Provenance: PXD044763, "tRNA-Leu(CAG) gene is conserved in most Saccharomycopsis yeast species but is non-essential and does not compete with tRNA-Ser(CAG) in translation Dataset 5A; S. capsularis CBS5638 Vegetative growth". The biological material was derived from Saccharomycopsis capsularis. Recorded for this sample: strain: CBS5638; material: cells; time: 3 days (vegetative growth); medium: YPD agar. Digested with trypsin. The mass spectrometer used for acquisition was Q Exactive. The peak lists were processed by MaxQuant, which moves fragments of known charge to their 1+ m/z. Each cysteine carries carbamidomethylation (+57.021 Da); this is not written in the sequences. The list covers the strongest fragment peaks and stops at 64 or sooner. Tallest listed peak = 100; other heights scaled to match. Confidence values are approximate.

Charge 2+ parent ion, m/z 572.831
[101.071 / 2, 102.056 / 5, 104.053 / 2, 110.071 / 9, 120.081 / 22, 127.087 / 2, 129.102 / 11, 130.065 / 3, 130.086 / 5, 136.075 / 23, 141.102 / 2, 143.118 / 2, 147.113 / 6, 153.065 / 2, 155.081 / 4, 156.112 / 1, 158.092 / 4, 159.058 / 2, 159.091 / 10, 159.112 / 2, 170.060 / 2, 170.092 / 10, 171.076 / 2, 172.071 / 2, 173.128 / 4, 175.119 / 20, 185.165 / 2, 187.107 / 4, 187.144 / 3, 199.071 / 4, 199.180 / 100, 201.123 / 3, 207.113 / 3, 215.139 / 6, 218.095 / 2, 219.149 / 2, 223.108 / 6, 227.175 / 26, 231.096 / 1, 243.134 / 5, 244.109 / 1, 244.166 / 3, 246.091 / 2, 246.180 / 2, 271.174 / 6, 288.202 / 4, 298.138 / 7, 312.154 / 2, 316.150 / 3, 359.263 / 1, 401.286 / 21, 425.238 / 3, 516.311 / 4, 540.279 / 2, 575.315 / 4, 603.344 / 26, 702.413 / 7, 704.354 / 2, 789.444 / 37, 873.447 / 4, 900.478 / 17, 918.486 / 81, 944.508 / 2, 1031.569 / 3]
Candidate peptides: {"LIESVSDLLR": "99%"}
Elemental formula: C50H89N13O17; Share of listed intensity explained: 68%; Bond coverage: 9 of 9; Source protein: Dynamin-related GTPase (DASC09_001610, A0AAV5QE43); Residues: 499-508; Residues the ladder does not order: none
Assigned peaks: imm. E 102.06; y1-NH3 158.09; int. SV-CO 159.11; y1 175.12; int. SV 187.11; a2 199.18; int. IE-CO 215.14; b2 227.18; int. IE 243.13; y2-NH3 271.17; y2 288.20; int. ESV-H2O 298.14; int. ESV 316.15; y3 401.29; b4-H2O 425.24; y4 516.31; y5 603.34; y6 702.41; y7 789.44; y8-H2O 900.48; y8 918.49; y9 1031.57